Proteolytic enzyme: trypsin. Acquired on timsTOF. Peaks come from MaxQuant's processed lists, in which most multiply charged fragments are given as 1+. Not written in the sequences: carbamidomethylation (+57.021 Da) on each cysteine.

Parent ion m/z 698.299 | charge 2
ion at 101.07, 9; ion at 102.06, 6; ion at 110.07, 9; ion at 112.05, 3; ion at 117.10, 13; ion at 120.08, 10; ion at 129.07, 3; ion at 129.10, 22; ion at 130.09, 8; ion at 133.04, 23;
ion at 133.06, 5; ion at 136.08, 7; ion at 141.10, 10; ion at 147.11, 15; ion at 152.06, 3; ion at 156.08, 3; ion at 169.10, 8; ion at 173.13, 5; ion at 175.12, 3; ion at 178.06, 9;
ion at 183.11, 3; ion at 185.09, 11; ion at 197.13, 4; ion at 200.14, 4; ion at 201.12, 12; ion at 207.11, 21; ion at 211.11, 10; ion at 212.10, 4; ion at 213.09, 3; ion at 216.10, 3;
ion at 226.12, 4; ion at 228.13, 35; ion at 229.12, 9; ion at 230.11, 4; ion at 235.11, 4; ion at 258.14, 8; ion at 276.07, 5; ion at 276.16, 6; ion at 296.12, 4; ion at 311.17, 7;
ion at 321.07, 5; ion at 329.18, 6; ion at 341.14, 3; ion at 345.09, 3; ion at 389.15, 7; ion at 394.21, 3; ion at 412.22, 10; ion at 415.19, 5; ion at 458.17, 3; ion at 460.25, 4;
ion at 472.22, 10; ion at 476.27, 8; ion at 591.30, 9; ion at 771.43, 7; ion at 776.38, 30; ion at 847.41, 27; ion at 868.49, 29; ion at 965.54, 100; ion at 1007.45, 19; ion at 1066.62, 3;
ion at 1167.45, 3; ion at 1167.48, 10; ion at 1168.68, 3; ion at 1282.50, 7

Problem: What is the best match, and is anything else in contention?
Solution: LDCCAGQDSLEK
Confidence: 0.99

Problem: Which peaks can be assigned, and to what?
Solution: 101.07 [imm Q], 102.06 [imm E], 129.10 [y1-H2O], 130.09 [y1-NH3], 133.04 [imm C(cam)], 147.11 [y1], 201.12 [a2], 211.11 [b2-H2O], 229.12 [b2], 258.14 [y2-H2O], 276.16 [y2], 389.15 [b3], 476.27 [y4], 591.30 [y5], 776.38 [y7], 847.41 [y8], 1007.45 [y9], 1167.48 [y10], 1282.50 [y11]

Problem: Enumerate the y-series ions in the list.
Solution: y1, y2, y4, y5, y7, y8, y9, y10 and y11.